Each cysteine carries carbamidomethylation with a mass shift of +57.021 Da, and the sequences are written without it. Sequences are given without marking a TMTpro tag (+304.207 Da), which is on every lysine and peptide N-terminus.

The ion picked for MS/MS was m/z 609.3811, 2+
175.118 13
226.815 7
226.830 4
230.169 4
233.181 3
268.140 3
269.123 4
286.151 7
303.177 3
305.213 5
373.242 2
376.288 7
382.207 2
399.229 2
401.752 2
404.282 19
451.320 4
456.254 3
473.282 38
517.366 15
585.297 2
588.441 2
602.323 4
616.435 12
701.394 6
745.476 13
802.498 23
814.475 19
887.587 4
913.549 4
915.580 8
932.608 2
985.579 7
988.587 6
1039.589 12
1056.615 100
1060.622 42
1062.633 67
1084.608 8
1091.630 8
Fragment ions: [(175.118, "y1 +R"), (303.177, "y2 +Q"), (473.282, "y4 +GL"), (602.323, "y5 +E"), (701.394, "y6 +V"), (814.475, "y7 +L"), (404.282, "b1 +V"), (517.366, "b2 +L"), (616.435, "b3 +V"), (745.476, "b4 +E"), (802.498, "b5 +G"), (915.580, "b6 +L"), (286.151, "y2-NH3"), (456.254, "y4-NH3"), (585.297, "y5-NH3"), (376.288, "a1"), (588.441, "a3"), (887.587, "a6"), (305.213, "cleaved tag")]
Best hit: VLVEGLQR
P(correct): 0.99
Elemental formula: C48[13C]7H97N13[15N]2O15
Error: +1.0 ppm
Bond coverage: 7 of 7
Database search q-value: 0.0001
Observed mass: 1216.748 Da

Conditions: Protein digestion was performed with trypsin. The mass spectrometer used for acquisition was Orbitrap Fusion Lumos.